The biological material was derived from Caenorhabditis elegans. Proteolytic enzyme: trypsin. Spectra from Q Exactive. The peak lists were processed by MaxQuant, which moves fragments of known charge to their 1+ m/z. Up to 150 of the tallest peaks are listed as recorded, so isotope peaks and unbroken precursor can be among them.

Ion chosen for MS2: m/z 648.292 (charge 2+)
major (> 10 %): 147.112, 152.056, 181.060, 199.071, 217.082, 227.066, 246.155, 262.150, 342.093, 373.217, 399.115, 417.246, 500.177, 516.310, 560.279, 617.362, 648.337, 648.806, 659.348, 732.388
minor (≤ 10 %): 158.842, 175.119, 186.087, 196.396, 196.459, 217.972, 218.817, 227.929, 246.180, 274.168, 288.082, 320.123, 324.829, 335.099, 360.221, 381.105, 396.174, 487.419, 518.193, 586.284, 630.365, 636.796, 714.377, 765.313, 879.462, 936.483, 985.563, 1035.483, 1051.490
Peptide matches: {"EDDGFN[Deamidated]TVGNVK": "very high"}
Mods: deamidation on N6; Molecular formula: C54H82N14O23; Theoretical neutral mass: 1294.5677 Da; Explained intensity: 54%; Bond coverage: 10 of 11; Measured neutral mass: 1294.569 Da; Residues the ladder does not order: E1-D2
Labelled peaks: {"147.112": "y1", "217.082": "a2", "227.066": "b2-H2O", "246.180": "y2", "288.082": "internal DDG", "320.123": "internal DGF", "342.093": "b3-H2O", "360.221": "y3", "399.115": "b4-H2O", "417.246": "y4", "516.310": "y5", "617.362": "y6", "714.377": "y7-H2O", "732.388": "y7", "879.462": "y8", "936.483": "y9", "1051.490": "y10"}